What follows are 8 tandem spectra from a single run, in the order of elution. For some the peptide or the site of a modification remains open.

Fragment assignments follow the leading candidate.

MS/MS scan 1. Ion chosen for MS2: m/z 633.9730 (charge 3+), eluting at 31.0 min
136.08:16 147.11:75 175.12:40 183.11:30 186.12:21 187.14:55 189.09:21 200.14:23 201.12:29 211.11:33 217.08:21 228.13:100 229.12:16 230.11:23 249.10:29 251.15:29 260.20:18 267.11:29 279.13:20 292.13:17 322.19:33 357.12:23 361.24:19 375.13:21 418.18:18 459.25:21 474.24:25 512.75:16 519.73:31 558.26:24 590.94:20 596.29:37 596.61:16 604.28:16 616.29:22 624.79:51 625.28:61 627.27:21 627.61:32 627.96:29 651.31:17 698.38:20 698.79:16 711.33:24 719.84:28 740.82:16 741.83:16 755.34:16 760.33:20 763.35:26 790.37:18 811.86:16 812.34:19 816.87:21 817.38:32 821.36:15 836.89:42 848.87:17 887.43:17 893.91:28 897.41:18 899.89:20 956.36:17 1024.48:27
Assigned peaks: 147.11 -> y1+ | 260.20 -> y2+ | 361.24 -> y3+ | 698.38 -> y6+ | 651.31 -> y11++ | 719.84 -> y12++ | 763.35 -> y13++ | 836.89 -> y14++ | 558.26 -> y14+++ | 893.91 -> y15++ | 228.13 -> b2+ | 711.33 -> y12-NH3++ | 211.11 -> b2-NH3+ | 811.86 -> b14-H2O++ | 812.34 -> b14-NH3++ | 200.14 -> a2+ | 136.08 -> immonium Y
Candidate peptides:
* LNFSHGTH(+15.99)EYHAETIK [40%]
* LNFSH(+15.99)GTHEYHAETIK [25%]

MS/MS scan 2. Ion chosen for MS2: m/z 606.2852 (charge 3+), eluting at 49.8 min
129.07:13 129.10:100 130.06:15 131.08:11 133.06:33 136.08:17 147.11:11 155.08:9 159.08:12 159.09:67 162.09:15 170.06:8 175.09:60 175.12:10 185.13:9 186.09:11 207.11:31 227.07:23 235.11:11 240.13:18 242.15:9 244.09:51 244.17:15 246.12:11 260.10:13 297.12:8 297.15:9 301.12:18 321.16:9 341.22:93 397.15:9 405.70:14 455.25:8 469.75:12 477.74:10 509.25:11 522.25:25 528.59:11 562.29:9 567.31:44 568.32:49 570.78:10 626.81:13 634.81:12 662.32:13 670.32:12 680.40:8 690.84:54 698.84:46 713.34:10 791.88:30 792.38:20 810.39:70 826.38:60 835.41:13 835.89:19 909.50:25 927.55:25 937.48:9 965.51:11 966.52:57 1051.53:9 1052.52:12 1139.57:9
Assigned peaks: none
Candidate peptides: unassigned

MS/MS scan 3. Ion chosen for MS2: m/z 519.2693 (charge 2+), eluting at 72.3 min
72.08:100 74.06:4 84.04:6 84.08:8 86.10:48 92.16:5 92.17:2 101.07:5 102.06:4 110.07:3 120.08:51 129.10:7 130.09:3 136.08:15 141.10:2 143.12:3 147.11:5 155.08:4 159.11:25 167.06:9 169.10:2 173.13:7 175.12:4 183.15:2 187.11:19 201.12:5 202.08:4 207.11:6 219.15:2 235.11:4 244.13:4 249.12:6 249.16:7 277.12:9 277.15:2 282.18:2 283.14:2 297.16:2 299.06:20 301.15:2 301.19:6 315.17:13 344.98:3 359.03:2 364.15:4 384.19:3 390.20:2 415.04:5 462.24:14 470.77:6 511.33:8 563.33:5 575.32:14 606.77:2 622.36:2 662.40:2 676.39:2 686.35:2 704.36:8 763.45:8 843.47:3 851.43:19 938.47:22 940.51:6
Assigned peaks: 147.11 -> y1+ | 244.13 -> y2+ | 315.17 -> y3+ | 462.24 -> y4+ | 575.32 -> y5+ | 704.36 -> y6+ | 851.43 -> y7+ | 938.47 -> y8+ | 187.11 -> b2+ | 129.10 -> y1-H2O+ | 130.09 -> y1-NH3+ | 297.16 -> y3-H2O+ | 686.35 -> y6-H2O+ | 169.10 -> b2-H2O+ | 159.11 -> a2+ | 207.11 -> internal SF-CO | 235.11 -> internal SF | 249.12 -> internal FE-CO | 277.12 -> internal FE | 364.15 -> internal SFE | 390.20 -> internal FEL | 72.08 -> immonium V | 84.04 -> immonium E-H2O | 84.08 -> immonium K-NH3 | 86.10 -> immonium L/I | 102.06 -> immonium E | 120.08 -> immonium F
Candidate peptides:
* VSFELFAD(-18.01)K [90%]
PTMs: dehydration on D8
Protein: Peptidyl-prolyl cis-trans isomerase A (Ppia, P17742)
Order taken from the database: none

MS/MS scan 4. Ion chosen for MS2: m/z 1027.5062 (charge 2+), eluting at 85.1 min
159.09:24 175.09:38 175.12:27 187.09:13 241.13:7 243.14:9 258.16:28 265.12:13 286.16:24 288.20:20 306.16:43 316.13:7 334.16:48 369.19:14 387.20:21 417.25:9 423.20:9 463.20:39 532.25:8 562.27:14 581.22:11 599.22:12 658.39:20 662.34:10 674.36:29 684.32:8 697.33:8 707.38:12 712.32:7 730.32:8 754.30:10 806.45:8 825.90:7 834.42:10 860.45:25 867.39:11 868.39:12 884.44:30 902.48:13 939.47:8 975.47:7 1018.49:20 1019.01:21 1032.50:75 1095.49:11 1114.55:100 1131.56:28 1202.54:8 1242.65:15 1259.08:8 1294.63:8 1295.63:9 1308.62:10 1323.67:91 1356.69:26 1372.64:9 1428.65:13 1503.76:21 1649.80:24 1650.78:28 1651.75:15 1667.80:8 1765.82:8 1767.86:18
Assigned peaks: 175.12 -> y1+ | 288.20 -> y2+ | 417.25 -> y3+ | 674.36 -> y5+ | 902.48 -> y7+ | 1114.55 -> y9+ | 1242.65 -> y10+ | 1356.69 -> y11+ | 1503.76 -> y12+ | 1767.86 -> y14+ | 884.44 -> y14++ | 286.16 -> b2+ | 387.20 -> b3+ | 697.33 -> b5+ | 939.47 -> b7+ | 1765.82 -> b14+ | 1649.80 -> y13-NH3+ | 369.19 -> b3-H2O+ | 532.25 -> b4-H2O+ | 258.16 -> a2+ | 1018.49 -> parent-NH3++ | 159.09 -> immonium W
Candidate peptides:
* WVTYFNKPDIDAWELR with an M+1 precursor [90%]
PTMs: none
Protein: Cytochrome c oxidase subunit 5A, mitochondrial (Cox5a, P12787)
Order taken from the database: W1-V2, P8-D9, I10-D11, A12-W13

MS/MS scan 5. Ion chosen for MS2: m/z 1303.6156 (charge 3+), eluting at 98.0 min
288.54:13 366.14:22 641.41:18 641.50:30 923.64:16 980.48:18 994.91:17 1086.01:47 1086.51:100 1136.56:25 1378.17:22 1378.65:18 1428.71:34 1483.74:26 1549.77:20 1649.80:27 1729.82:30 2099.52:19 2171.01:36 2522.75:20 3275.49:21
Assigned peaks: 2171.01 -> y19+ | 1086.01 -> y19++ | 1378.17 -> y25++ | 1428.71 -> y26++ | 1649.80 -> y31++ | 1729.82 -> y32++ | 1483.74 -> y27-H2O++ | 1086.51 -> y19++ iso1
Candidate peptides:
* TM(+15.99)MAC(+57.02)GGSIQTSVN(+0.98)ALVPDVLGHC(+57.02)QVFEETQIGGER [30%]
* TM(+15.99)MAC(+57.02)GGSIQTSVNALVPDVLGHC(+57.02)Q(+0.98)VFEETQIGGER [10%]
* TM(+15.99)MAC(+57.02)GGSIQTSVNALVPDVLGHC(+57.02)QVFEETQ(+0.98)IGGER [5%]
* TMM(+15.99)AC(+57.02)GGSIQTSVNALVPDVLGHC(+57.02)Q(+0.98)VFEETQIGGER [5%]

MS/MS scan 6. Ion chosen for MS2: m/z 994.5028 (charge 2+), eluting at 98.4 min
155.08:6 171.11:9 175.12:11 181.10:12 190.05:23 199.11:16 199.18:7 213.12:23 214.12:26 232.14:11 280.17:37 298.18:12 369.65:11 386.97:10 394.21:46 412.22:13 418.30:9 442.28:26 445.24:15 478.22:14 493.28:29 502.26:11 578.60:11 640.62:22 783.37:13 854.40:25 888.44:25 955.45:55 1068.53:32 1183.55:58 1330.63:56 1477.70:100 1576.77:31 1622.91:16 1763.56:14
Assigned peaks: 175.12 -> y1+ | 232.14 -> y2+ | 442.28 -> y4+ | 783.37 -> y7+ | 854.40 -> y8+ | 955.45 -> y9+ | 1068.53 -> y10+ | 1183.55 -> y11+ | 1330.63 -> y12+ | 1477.70 -> y13+ | 1576.77 -> y14+ | 214.12 -> b2+ | 412.22 -> b4+ | 394.21 -> b4-H2O+ | 493.28 -> b5-H2O+ | 171.11 -> internal LG | 181.10 -> internal PT-H2O | 199.11 -> internal PT | 280.17 -> internal PTV-H2O | 298.18 -> internal PTV
Candidate peptides:
* VNPTVFFDITAD(-18.01)DEPLGR [40%]
* VNPTVFFDITADD(-18.01)EPLGR [40%]
* VNPTVFFDITADDE(-18.01)PLGR [10%]
Protein: Peptidyl-prolyl cis-trans isomerase A (Ppia, P17742)

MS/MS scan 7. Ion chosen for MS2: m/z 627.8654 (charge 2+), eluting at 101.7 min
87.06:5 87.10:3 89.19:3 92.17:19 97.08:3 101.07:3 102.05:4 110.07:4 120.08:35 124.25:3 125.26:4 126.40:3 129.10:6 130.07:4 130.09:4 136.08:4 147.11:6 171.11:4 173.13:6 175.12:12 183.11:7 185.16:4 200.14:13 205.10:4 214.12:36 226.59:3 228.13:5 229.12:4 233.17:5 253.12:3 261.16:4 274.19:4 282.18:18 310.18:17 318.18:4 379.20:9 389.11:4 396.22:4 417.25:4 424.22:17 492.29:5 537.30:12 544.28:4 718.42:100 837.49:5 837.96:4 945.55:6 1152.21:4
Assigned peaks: 175.12 -> y1+ | 274.19 -> y2+ | 718.42 -> y6+ | 945.55 -> y8+ | 310.18 -> b3+ | 424.22 -> b4+ | 537.30 -> b5+ | 183.11 -> a2+ | 282.18 -> a3+ | 396.22 -> a4+ | 200.14 -> internal NI-CO | 214.12 -> internal VN | 228.13 -> internal NI | 233.17 -> internal FI-CO | 261.16 -> internal FI | 87.06 -> immonium N | 120.08 -> immonium F
Candidate peptides:
* Q(-17.03)VVNIPSFIVR [15%]
* QVVN(-17.03)IPSFIVR [10%]

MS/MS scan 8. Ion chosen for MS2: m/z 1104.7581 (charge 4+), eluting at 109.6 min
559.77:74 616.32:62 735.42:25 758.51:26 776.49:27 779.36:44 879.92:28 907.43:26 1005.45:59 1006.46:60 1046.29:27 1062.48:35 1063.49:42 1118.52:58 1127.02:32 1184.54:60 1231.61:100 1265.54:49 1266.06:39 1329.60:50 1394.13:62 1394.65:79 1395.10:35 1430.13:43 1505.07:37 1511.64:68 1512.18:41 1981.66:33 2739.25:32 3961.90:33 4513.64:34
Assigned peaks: 1062.48 -> y18++ | 1127.02 -> y19++ | 1184.54 -> y20++ | 1266.06 -> y21++ | 1430.13 -> y24++ | 1511.64 -> y25++ | 779.36 -> b6+ | 1005.45 -> b8+ | 1118.52 -> b9+ | 559.77 -> b9++ | 1231.61 -> b10+ | 616.32 -> b10++ | 1394.65 -> b11+ | 1006.46 -> b8+ iso1
Candidate peptides:
* HPYFYAPELLYYAEQYN(+0.98)EILTQC(+57.02)C(+57.02)AEADKESC(+57.02)LTPK [75%]
* HPYFYAPELLYYAEQYNEILTQC(+57.02)C(+57.02)AEADKESC(+57.02)LTPK with an M+1 precursor [5%]
Protein: Albumin (Alb, P07724)

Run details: The specimen is from Mus musculus. The study tests a simple gas-curtain device (NanoBlow) that keeps contaminant ions out of the mass spectrometer inlet during nanoLC-MS. A mouse brain tryptic digest was injected repeatedly at two peptide loads to follow contaminant build-up and peptide identifications over many injections. Whole mouse brain lysed in SDC, reduced/alkylated, trypsin digested, HLB-SPE cleanup; Easy-nLC 1000 with 7 cm C18-AQ column, 12 or 120 min gradients, Q Exactive positive mode, top-15 DDA HCD. The sample: material: brain tryptic digest; dose: 100 ng peptide injected. Peptides were generated by digestion with trypsin. The mass spectrometer used was Q Exactive, with HCD as the fragmentation method.